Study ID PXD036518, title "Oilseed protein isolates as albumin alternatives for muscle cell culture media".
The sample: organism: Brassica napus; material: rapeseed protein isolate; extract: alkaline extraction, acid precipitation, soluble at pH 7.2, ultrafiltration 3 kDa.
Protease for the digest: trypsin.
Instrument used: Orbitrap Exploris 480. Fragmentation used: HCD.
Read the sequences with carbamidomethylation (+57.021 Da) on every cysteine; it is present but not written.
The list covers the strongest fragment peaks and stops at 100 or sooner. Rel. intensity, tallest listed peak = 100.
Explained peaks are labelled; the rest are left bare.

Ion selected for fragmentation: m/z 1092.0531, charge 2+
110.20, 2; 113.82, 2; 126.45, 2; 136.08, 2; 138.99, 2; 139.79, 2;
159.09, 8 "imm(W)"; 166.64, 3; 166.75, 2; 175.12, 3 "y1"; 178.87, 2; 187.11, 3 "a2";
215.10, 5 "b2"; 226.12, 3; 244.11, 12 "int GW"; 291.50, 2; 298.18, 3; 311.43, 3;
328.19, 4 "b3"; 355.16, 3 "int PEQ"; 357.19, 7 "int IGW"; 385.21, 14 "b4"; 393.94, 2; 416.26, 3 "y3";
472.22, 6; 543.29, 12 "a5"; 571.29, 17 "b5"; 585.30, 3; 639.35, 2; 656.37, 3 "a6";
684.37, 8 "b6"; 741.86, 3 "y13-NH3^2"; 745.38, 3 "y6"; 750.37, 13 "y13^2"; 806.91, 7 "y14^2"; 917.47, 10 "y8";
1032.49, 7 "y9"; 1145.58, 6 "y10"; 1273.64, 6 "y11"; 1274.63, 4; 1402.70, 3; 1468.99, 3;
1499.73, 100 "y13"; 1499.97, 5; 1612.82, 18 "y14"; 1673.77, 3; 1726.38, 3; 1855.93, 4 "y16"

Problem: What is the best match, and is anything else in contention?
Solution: DVIGWLPEQLDTAEEALQR
Confidence: 0.99

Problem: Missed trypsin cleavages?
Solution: It has none.

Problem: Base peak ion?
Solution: Ion y13 is the peak at m/z 1499.73: the last 13 residues (PEQLDTAEEALQR), charge 1+.